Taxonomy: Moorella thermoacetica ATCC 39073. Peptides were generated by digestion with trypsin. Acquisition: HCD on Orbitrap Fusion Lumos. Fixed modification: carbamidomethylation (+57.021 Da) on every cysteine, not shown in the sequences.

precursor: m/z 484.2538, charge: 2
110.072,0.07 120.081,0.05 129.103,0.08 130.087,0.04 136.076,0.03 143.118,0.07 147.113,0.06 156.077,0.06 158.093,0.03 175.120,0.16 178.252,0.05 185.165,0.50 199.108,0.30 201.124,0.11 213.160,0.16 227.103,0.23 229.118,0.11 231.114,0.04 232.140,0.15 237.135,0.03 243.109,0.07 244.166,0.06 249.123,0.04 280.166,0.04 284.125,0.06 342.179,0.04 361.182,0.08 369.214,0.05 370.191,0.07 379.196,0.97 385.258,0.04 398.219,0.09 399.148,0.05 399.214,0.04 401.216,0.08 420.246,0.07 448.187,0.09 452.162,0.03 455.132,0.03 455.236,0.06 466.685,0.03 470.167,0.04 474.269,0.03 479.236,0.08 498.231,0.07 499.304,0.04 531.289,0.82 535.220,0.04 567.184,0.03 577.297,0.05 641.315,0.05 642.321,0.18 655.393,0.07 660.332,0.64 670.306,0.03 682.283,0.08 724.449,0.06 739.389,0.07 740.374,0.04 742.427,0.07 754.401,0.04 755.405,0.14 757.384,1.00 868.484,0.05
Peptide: VEFIHVSH
Probability correct: 60%
Measured neutral mass: 966.493 Da
Identified fragments: 110.072 imm. H; 120.081 imm. F; 156.077 y1; 201.124 a2; 229.118 b2; 231.114 y4-H2O++; 243.109 y2; 342.179 y3; 479.236 y4; 739.389 y6